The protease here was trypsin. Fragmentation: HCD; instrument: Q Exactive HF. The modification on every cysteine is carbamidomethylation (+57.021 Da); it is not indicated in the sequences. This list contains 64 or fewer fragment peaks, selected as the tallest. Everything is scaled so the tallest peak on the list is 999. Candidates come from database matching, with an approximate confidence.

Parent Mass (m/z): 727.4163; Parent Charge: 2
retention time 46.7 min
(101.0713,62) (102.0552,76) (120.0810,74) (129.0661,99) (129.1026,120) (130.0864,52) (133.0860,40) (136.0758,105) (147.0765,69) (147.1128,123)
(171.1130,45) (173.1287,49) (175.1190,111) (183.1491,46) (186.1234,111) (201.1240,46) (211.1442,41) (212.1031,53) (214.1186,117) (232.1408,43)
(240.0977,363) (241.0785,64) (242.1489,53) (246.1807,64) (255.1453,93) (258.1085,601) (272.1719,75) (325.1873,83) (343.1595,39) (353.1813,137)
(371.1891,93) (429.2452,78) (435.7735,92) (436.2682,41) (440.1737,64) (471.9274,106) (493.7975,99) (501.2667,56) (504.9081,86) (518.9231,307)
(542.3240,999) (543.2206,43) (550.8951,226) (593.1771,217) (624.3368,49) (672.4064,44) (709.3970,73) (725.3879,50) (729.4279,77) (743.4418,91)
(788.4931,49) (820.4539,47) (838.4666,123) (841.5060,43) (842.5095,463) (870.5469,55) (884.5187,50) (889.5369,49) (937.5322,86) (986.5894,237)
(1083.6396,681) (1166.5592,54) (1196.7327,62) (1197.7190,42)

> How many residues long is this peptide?
Residue count: 13.

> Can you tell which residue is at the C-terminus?
K = lysine.

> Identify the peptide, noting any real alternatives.
EQLPPTTVQTIVK [secure, 99%]

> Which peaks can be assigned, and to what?
y1 = 147.1128 | y2 = 246.1807 | y7 = 788.4931 | y8 = 889.5369 | y9 = 986.5894 | y9^2 = 493.7975 | y10 = 1083.6396 | y10^2 = 542.3240 | y11 = 1196.7327 | b2 = 258.1085 | b3 = 371.1891 | y1-H2O = 129.1026 | y1-NH3 = 130.0864 | y8-H2O^2 = 436.2682 | b2-H2O = 240.0977 | b3-H2O = 353.1813 | a1 = 102.0552 | int(TV-CO) = 173.1287 | int(LP-CO) = 183.1491 | int(TV) = 201.1240 | int(LP) = 211.1442 | int(QL) = 242.1489 | int(PPTTVQ) = 624.3368 | immonium Q = 101.0713

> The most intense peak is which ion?
m/z 542.3240 is y10^2: the last 10 residues (PPTTVQTIVK), charge 2+.